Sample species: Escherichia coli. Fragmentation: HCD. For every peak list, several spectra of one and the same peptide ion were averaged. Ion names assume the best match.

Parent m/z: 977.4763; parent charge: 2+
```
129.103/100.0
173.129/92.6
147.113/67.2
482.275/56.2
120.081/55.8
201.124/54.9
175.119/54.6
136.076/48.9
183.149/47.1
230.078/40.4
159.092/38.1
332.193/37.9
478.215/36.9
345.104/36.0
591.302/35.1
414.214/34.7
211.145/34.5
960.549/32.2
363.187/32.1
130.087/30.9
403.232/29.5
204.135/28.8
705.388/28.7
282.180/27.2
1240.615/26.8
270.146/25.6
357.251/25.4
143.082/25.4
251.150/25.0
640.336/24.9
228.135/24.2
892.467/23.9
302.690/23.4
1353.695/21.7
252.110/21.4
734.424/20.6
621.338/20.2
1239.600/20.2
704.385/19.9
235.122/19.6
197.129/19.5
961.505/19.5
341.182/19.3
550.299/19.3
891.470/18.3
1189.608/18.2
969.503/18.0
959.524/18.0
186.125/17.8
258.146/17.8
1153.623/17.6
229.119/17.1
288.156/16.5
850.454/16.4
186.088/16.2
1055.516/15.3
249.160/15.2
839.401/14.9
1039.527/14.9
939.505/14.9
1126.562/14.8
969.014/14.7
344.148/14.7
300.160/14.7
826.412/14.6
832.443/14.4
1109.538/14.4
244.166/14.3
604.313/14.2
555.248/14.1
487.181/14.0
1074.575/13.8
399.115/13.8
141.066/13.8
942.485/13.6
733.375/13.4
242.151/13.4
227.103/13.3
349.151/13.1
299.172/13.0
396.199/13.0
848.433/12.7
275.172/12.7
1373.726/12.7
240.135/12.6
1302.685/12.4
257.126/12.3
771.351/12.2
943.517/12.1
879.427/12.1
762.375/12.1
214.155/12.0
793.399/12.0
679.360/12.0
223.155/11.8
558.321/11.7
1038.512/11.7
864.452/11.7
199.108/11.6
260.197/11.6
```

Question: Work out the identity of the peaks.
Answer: 120.081 [immonium F], 129.103 [y1-H2O], 130.087 [y1-NH3], 136.076 [immonium Y], 147.113 [y1], 186.088 [int. GAG], 186.125 [y2-H2O], 204.135 [y2], 249.160 [a2], 257.126 [int. AGAG], 258.146 [y3-NH3], 275.172 [y3], 332.193 [y4], 396.199 [b3-H2O], 403.232 [y5], 414.214 [b3], 550.299 [y6], 771.351 [b6], 839.401 [y15^2+], 1055.516 [y10]

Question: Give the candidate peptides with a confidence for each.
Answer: YIHNENKYDLNFAGAGK
Probability: 0.99